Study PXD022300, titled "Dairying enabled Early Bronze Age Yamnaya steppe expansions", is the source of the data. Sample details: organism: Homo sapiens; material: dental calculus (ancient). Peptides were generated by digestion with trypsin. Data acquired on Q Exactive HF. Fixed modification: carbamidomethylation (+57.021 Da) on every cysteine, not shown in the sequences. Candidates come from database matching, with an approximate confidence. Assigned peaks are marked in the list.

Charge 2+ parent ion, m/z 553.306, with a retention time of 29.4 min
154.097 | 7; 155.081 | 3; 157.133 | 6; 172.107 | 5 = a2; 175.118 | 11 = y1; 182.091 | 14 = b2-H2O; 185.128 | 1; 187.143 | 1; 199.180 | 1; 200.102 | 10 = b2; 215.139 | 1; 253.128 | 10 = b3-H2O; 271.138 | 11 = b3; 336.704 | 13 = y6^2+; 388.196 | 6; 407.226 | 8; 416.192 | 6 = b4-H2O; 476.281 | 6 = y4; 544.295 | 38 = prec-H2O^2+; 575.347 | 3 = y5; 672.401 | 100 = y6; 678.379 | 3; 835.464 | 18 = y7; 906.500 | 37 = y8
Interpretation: QAAYPVTSLR (prob. 99%)
Elemental formula: C49H80N14O15
Calculated mass: 1104.5928 Da
Cleavages seen: 6 of 9
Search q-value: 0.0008
Measured neutral mass: 1104.597 Da